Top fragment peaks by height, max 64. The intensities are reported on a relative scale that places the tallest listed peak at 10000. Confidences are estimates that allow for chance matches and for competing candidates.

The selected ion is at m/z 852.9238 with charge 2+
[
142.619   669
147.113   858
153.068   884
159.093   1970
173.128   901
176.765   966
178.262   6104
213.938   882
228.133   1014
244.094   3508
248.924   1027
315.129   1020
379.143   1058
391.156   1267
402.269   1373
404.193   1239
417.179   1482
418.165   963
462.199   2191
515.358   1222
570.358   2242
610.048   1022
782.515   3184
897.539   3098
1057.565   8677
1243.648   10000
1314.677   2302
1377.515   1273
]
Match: GGEFAWC[Carbamidomethyl]DGPLLAALK
Estimated confidence: 99%
Modified residues: carbamidomethylation on C7
Chemical formula: C78H117N19O22S
Bond coverage: 9 of 15
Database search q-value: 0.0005
Taxon: Mus musculus
Precursor neutral mass: 1703.833 Da
Assigned peaks:
| m/z | ion |
|---|---|
| 147.113 | y1 |
| 402.269 | y4 |
| 515.358 | y5 |
| 782.515 | y8 |
| 897.539 | y9 |
| 1057.565 | y10 |
| 1243.648 | y11 |
| 1314.677 | y12 |
| 244.094 | b3 |
| 391.156 | b4 |
| 462.199 | b5 |
| 159.093 | immonium W |

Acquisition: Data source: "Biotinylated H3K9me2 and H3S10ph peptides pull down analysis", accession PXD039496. Species: Mus musculus. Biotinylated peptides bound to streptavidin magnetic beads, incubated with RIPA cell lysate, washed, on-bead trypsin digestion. Proteolysis was carried out with trypsin. Spectra were acquired on Orbitrap Fusion Lumos. Peaks come from MaxQuant's processed lists, in which most multiply charged fragments are given as 1+.